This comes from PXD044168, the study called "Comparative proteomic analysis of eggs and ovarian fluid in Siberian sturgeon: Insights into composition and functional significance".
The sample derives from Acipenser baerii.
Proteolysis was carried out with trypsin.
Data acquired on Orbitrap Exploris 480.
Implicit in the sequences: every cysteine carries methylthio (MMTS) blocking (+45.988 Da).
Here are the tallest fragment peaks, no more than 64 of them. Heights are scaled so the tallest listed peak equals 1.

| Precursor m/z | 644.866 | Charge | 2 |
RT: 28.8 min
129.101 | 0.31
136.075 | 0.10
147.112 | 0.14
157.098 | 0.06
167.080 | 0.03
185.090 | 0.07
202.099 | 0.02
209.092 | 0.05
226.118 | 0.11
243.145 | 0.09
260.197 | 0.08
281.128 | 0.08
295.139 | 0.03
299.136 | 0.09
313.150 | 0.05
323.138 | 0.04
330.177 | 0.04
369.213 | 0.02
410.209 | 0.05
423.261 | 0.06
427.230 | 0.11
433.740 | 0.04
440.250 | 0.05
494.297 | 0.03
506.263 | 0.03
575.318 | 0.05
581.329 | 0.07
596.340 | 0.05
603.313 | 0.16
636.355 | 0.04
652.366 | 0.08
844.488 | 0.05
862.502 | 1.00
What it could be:
  PSNKPLASAYIK (99%)
Formula: C59H97N15O17 | Calculated mass: 1287.7187 Da | Bonds covered: 10 of 11
Labelled peaks:
y1-H2O	129.101
imm. Y	136.075
y1	147.112
a2	157.098
b2-H2O	167.080
b2	185.090
internal NK	243.145
y2	260.197
b3-H2O	281.128
b3	299.136
internal SNK	330.177
internal PLAS	369.213
y3	423.261
b4	427.230
b9(2+)	433.740
internal PLASA	440.250
y4	494.297
y5	581.329
y11(2+)	596.340
internal PLASAY	603.313
precursor-NH3(2+)	636.355
y6	652.366
y8-H2O	844.488
y8	862.502